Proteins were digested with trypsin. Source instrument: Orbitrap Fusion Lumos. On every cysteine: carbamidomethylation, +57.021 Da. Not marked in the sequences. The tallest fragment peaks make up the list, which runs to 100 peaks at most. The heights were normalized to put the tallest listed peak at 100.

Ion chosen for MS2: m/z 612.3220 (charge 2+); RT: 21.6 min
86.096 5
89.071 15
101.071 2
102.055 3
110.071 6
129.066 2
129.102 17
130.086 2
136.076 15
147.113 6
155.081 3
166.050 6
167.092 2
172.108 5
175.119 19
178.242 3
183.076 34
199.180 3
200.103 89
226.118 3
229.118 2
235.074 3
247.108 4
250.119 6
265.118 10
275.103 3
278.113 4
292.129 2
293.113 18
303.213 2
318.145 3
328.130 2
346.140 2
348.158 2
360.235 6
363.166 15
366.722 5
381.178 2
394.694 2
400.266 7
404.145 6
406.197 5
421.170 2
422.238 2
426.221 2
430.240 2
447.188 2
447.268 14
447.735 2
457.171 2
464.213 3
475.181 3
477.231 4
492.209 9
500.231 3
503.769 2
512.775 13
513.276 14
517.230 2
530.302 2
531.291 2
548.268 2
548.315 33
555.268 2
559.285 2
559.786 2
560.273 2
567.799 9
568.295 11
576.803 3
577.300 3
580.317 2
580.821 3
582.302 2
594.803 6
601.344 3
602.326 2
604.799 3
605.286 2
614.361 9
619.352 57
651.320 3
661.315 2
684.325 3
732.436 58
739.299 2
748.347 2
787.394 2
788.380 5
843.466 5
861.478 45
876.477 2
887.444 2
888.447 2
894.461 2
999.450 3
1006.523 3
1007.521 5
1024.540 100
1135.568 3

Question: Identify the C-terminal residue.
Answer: The residue is arginine (R).

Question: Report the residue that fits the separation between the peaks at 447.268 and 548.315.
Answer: The gap is 101.047, which matches threonine (T), residue mass 101.048.

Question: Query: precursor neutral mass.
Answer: Neutral mass: 1222.629 Da; formula: (m/z − 1.00728) × 2.

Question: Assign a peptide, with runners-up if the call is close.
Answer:
- AQYELATSGKR: 99%

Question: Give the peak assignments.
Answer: 86.096 imm L/I; 101.071 imm Q; 102.055 imm E; 136.076 imm Y; 172.108 a2; 175.119 y1; 183.076 b2-NH3; 200.103 b2; 265.118 internal-YE-CO; 275.103 internal-YE-H2O; 292.129 internal-QY; 293.113 internal-YE; 303.213 y2; 346.140 b3-NH3; 360.235 y3; 363.166 b3; 366.722 y7++; 406.197 internal-YEL; 421.170 internal-QYE; 422.238 y8-H2O++; 430.240 y4-NH3; 447.268 y4; 464.213 a4; 475.181 b4-NH3; 477.231 internal-YELA; 492.209 b4; 503.769 y9-H2O++; 512.775 y9++; 513.276 y9++ isotope; 530.302 y5-H2O; 531.291 y5-NH3; 548.315 y5; 567.799 y10-H2O++; 568.295 y10-NH3++; 576.803 y10++; 577.300 y10++ isotope; 601.344 y6-H2O; 602.326 y6-NH3; 619.352 y6; 732.436 y7; 843.466 y8-H2O; 861.478 y8; 1006.523 y9-H2O; 1007.521 y9-NH3; 1024.540 y9; 1135.568 y10-NH3

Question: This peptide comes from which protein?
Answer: Hemolysin secretion protein D (CLI71_07480, A0A0T7AQ38), residues 170 to 180 (not unique: other genes encoding it, 7).

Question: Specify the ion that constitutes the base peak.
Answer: The identity of the m/z 1024.540 peak is y9: the last 9 residues (YELATSGKR), charge 1+.